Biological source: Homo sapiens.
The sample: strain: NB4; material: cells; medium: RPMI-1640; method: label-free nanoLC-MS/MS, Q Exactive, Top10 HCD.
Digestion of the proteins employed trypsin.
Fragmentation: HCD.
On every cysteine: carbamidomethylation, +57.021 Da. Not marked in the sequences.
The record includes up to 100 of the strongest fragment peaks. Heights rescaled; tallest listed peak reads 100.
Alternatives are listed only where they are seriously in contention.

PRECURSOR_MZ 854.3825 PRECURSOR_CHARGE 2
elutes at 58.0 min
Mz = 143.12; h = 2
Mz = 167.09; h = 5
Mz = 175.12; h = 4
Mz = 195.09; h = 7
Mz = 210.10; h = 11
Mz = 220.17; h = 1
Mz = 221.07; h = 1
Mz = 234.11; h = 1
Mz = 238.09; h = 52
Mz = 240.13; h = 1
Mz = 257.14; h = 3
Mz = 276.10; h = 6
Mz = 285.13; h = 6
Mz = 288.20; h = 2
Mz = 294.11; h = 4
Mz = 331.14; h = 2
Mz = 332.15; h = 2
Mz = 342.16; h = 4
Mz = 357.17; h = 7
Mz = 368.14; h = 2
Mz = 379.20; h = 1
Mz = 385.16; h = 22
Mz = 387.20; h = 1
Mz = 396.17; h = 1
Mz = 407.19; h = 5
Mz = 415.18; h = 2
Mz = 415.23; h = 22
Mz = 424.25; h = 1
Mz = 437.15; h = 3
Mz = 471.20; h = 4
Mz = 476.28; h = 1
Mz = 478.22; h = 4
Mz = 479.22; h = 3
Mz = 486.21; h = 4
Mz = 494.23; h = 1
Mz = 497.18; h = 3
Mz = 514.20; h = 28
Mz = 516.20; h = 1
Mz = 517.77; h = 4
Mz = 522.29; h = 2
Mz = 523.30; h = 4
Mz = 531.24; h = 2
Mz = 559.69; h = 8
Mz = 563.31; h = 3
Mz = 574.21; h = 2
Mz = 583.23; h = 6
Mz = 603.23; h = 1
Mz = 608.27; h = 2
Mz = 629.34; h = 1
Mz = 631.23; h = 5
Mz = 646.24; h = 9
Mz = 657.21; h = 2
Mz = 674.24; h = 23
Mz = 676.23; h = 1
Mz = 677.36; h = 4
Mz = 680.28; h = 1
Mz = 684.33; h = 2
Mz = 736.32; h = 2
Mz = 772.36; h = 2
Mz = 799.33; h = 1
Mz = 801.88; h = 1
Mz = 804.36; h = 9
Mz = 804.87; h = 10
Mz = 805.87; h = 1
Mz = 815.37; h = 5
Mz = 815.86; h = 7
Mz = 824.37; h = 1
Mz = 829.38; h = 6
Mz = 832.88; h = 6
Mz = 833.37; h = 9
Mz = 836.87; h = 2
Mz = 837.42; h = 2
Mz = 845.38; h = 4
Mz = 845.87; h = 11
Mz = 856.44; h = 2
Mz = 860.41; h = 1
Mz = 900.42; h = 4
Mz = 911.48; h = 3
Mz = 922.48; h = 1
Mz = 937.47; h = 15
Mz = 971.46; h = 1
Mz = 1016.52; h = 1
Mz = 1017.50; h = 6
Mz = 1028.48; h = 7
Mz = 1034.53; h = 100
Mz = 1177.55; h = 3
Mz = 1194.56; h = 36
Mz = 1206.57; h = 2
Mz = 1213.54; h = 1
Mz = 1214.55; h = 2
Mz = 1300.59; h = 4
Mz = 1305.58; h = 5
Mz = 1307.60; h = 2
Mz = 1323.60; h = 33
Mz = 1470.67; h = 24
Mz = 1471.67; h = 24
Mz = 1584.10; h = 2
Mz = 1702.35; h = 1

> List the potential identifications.
[+43.0058]-GHFECPPYNSSTIR (confident)

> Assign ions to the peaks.
1034.53 y9, 238.09 b2, 1194.56 y10, 1323.60 y11, 514.20 b4, 1471.67 y12 iso1, 1470.67 y12, 674.24 b5, 385.16 b3, 937.47 y8, 845.87 precursor-17^2+, 210.10 a2, 646.24 a5, 804.36 y13^2+, 357.17 a3, 1017.50 y9-17, 285.13 HF internal, 1305.58 y11-18, 175.12 y1, 486.21 a4, 517.77 y9^2+, 677.36 y6, 845.38 precursor-18^2+, 563.31 y5, 437.15 FEC internal, 257.14 HF-28 internal, 288.20 y2, 574.21 HFEC internal, 1016.52 y9-18, 516.20 b8^2+, 476.28 y4